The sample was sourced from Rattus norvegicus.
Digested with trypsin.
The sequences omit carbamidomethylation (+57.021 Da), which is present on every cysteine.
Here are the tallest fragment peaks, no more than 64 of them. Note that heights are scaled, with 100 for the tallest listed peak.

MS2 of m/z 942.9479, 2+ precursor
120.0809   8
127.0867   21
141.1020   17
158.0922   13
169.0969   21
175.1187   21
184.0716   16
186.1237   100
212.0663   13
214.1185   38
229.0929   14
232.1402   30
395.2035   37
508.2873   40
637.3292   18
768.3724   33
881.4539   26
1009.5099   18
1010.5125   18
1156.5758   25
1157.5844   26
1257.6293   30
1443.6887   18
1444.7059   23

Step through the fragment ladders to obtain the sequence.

The precursor's neutral mass is 1883.881 Da, given m/z 942.9479 and charge 2+.

y ladder (C-terminus first), start = water + proton (19.018):
y1 175.1187: +156.1009 = R
y2 232.1402: +57.0215 = G
y3 395.2035: +163.0633 = Y
y4 508.2873: +113.0838 = L/I
y5 637.3292: +129.0419 = E
y6 768.3724: +131.0432 = M
y7 881.4539: +113.0815 = L/I
y8 1009.5099: +128.0560 = Q
y9 1156.5758: +147.0659 = F
y10 1257.6293: +101.0535 = T
y? 1443.6887: +186.0594 = a gap (could be W, or A + D, or E + G, in either order)
Step from the last y ion to MH+: 441.20 = a gap, not read here

What the steps support is [gap 441.20][gap 186.0594]TFQLMELYGR; they leave the rest open. L is written for L/I.

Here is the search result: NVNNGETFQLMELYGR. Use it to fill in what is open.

441.20: NVNN, 441.197 by calculation
186.0594: GE, 186.064 by calculation
Whole peptide: calculated 1883.884 Da, measured 1883.881.

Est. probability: 99%
Fragment annotation: 186.1237: a2, 508.2873: y4, 214.1185: b2, 395.2035: y3, 768.3724: y6, 232.1402: y2, 1257.6293: y10, 881.4539: y7, 1157.5844: y9 isotope, 1156.5758: y9, 175.1187: y1, 1443.6887: y12, 1010.5125: y8 isotope, 1009.5099: y8, 637.3292: y5, 229.0929: int NN, 158.0922: y1-NH3, 120.0809: imm(F)